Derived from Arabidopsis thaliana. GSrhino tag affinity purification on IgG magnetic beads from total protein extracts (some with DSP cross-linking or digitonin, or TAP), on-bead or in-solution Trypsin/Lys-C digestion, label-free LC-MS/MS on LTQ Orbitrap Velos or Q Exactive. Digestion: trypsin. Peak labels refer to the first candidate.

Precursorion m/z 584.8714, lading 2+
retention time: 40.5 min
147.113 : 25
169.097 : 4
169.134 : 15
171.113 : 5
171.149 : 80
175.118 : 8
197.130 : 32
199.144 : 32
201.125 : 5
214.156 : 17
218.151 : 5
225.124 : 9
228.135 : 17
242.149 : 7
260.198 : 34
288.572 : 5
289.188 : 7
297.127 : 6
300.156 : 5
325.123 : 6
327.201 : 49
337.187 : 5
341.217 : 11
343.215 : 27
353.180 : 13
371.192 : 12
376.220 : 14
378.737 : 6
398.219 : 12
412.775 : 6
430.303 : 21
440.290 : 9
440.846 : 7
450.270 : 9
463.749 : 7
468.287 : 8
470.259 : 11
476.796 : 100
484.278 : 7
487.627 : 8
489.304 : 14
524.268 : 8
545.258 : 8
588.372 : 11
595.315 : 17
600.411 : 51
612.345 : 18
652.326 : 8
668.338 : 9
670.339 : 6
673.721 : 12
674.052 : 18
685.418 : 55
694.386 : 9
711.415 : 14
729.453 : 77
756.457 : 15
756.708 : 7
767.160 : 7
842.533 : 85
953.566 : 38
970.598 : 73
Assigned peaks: y1 +K (147.113); y2 +L (260.198); y4 +AV (430.303); y6 +GL (600.411); y7 +E (729.453); y8 +I (842.533); y9 +Q (970.598); b2 +VV (199.144); b3 +Q (327.201); b4 +I (440.290); y9-NH3 (953.566); y9-H2O++ (476.796); a2 (171.149); GL internal (171.113); QI-CO internal (214.156); VQ internal (228.135); QI internal (242.149); IEG internal (300.156); VQI internal (341.217); QIE-H2O internal (353.180); QIE internal (371.192); VQIE internal (470.259)
ID: VVQIEGLAVLK
Confidence: 99%
Precursor mass error: +4.7 ppm; Matched intensity: 63%; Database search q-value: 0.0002; Measured neutral mass: 1167.728 Da
Looks chimeric with: IHFM[Oxidation]LSSYAPVISAAK, charge 3, m/z 584.31; its peaks: y2 (218.151); y3 (289.188); y4 (376.220); b3 (398.219); y5 (489.304); b4 (545.258); y6 (588.372)